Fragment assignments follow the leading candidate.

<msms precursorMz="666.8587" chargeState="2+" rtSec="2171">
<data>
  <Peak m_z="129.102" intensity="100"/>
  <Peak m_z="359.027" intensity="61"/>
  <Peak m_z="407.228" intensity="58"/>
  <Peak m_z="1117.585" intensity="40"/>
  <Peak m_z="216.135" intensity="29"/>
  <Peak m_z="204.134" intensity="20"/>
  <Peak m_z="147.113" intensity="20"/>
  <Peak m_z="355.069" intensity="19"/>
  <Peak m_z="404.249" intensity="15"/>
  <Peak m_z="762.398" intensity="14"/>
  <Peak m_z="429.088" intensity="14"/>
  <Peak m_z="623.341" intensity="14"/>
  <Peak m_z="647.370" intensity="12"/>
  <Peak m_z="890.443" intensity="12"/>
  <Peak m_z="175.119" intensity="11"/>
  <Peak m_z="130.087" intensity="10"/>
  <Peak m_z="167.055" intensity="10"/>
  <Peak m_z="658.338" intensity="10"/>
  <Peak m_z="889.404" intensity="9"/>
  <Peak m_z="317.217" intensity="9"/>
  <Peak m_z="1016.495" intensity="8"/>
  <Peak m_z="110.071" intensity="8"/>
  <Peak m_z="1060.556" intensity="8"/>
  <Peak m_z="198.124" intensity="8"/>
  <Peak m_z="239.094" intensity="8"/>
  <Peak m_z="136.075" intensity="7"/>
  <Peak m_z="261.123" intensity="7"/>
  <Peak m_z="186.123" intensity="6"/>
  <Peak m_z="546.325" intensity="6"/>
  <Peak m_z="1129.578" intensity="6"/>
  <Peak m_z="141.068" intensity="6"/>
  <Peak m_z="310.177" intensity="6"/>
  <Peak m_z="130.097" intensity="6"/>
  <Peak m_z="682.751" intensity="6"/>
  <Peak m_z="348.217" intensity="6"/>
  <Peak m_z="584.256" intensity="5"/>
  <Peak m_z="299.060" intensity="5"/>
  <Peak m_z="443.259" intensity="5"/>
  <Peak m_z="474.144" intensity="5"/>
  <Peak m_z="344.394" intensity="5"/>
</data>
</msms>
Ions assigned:
y1: 147.11
y2: 204.13
y3: 317.22
y4: 404.25
y6: 546.33
y7: 647.37
y8: 762.40
y9: 890.44
y11: 1060.56
y12: 1117.59
y13++: 623.34
b2: 216.14
b5: 443.26
b11: 1016.50
b12: 1129.58
y1-H2O: 129.10
y1-NH3: 130.09
y2-H2O: 186.12
b2-H2O: 198.12
parent-NH3++: 658.34
Candidate: SKGGLQDTAASLGK, probability 99%
PTMs: none
Chemical formula: C55H97N17O21
Calculated mass: 1331.7045 Da
Measured neutral mass: 1331.703 Da
Stretches of unproven order: G4-L5

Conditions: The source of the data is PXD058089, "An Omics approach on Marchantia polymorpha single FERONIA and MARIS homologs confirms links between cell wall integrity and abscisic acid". Sample organism: Marchantia polymorpha. Recorded for this sample: run type: fraction series; material: thallus with rhizoids; pooled conditions: Tak-1, Tak-2, Mpfer-1, Mpmri-1; extract: strong cation exchange fractionation; fraction: SCX fraction 8. The digesting enzyme was trypsin. Tandem mass spectra were obtained on Q Exactive Plus by means of HCD fragmentation.